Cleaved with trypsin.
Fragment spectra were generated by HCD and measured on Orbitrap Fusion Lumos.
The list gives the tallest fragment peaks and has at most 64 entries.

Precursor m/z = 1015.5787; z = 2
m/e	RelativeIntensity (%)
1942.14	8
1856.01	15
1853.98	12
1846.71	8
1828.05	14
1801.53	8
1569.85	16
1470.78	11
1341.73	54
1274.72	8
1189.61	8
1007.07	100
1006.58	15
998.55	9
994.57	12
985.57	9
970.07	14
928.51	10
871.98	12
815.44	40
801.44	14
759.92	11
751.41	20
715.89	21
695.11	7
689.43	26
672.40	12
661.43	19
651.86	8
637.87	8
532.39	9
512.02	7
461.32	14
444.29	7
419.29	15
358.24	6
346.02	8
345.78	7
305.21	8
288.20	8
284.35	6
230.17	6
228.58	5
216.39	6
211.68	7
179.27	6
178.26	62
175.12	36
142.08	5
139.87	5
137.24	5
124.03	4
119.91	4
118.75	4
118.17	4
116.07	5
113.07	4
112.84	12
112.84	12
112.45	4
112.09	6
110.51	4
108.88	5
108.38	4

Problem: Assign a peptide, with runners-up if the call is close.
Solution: [TMTpro]-RVEPVC[Carbamidomethyl]SGLQAQILR
Conf.: near certain, 99%
Other candidates: none in contention

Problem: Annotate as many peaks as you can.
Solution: 1007.07 is precursor-NH3++; 1341.73 is y12+; 815.44 is b12++; 175.12 is y1+; 689.43 is b3+; 715.89 is b10++; 751.41 is b11++; 661.43 is a3+; 1569.85 is y14+; 1006.58 is precursor-H2O++; 461.32 is b1+; 672.40 is b3-NH3+; 871.98 is b13++; 1470.78 is y13+; 985.57 is y9+; 532.39 is a2+; 288.20 is y2+; 305.21 is intact tag; 651.86 is b9++; 112.09 is Imm-R-NH3

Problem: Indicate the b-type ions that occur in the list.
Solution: b1, b3, b9, b10, b11, b12 and b13.

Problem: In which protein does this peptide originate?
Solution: MICOS complex subunit Mic25 (Chchd6, Q91VN4), residues 230 to 244.

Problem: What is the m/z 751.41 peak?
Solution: m/z 751.41 is identified as b11++, representing the first 11 residues (RVEPVCSGLQA), charge 2+.

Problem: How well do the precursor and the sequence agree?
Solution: The expected m/z is 1015.5786, making the error +0.1 ppm.